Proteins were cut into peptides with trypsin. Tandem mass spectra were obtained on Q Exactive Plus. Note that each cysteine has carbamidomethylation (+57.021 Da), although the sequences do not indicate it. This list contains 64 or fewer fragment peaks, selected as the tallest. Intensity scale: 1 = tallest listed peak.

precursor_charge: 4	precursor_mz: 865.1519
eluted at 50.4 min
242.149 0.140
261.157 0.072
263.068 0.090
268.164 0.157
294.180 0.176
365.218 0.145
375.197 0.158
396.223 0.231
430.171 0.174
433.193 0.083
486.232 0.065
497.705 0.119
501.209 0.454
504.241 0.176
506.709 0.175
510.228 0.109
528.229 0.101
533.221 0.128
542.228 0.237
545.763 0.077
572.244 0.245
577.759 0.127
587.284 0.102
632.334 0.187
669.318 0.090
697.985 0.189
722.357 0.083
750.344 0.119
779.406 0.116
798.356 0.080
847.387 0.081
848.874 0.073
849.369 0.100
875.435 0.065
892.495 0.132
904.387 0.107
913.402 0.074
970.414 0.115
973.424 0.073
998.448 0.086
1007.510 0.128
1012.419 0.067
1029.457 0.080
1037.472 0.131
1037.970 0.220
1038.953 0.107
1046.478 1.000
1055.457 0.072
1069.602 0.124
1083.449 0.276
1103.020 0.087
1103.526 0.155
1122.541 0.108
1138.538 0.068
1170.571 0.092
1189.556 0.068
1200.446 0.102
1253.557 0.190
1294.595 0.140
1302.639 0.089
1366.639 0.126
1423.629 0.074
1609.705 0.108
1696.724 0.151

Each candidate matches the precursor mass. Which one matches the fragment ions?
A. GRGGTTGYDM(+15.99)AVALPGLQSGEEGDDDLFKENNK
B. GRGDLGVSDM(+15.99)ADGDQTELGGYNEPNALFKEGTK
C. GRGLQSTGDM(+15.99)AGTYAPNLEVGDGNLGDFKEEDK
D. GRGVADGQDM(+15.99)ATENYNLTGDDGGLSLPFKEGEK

GRGGTTGYDM(+15.99)AVALPGLQSGEEGDDDLFKENNK, option A. The b and y ions that match come to 26 for A, 0 for B, 6 for C and 0 for D.

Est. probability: 0.99
What each peak is:
ion	m/z
int LQ	242.149
y2	261.157
int DM(+15.99)	263.068
int LPG	268.164
y3	375.197
int PGLQ	396.223
b9++	433.193
y4-H2O	486.232
b10-H2O++	497.705
y4	504.241
b10++	506.709
b11-H2O++	533.221
b11++	542.228
b7	587.284
y5	632.334
y19+++	697.985
a8	722.357
b8	750.344
y6	779.406
y15++	848.874
y15++ 13C	849.369
y7	892.495
y16-NH3++	904.387
y8	1007.510
b10	1012.419
y19-H2O++	1037.472
y19-NH3++	1037.970
y19++	1046.478
a11	1055.457
b11	1083.449
y20++	1103.020
y20++ 13C	1103.526
y9	1122.541
y21++	1138.538
b13-CH4SO	1189.556
b13	1253.557
y11	1294.595
b14-CH4SO	1302.639
b14	1366.639
y12	1423.629
y14	1609.705
y15	1696.724